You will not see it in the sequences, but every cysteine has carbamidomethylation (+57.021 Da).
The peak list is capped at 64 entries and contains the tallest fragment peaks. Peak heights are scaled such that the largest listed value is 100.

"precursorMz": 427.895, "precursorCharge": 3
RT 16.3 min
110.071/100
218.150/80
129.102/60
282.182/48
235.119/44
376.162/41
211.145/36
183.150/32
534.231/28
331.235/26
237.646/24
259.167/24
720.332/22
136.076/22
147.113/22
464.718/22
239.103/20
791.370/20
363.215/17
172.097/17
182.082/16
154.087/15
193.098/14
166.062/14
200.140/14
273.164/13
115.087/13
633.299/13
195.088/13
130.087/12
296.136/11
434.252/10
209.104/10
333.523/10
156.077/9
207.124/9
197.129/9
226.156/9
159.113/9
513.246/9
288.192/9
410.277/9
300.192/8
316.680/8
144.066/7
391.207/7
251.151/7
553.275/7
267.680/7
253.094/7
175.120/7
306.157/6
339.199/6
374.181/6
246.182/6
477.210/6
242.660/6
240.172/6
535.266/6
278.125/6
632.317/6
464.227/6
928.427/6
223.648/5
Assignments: y1+ +Y at 182.08, y2+ +G at 239.10, y3+ +H at 376.16, y4+ +T at 477.21, y5+ +G at 534.23, y6+ +V at 633.30, y7+ +S at 720.33, y8+ +A at 791.37, y9+ +H at 928.43, y9++ at 464.72, y10++ +P at 513.25, b2++ +KK at 129.10, b2-NH3+ at 240.17, b4-NH3++ at 237.65, b5-NH3++ at 273.16, b6-NH3++ at 316.68, int. HAS-H2O at 278.13, int. HAS at 296.14, int. PHA at 306.16, int. KPH at 363.22, int. KPHA at 434.25, imm. H at 110.07, imm. Y at 136.08
Possible peptides:
#1 KKPHASVGTHGY: 99%
Mods: none; Formula: C57H88N18O16; Theoretical neutral mass: 1280.6626 Da; Explained intensity: 44%

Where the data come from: The sample was prepared from Homo sapiens. Peptides were fragmented with HCD.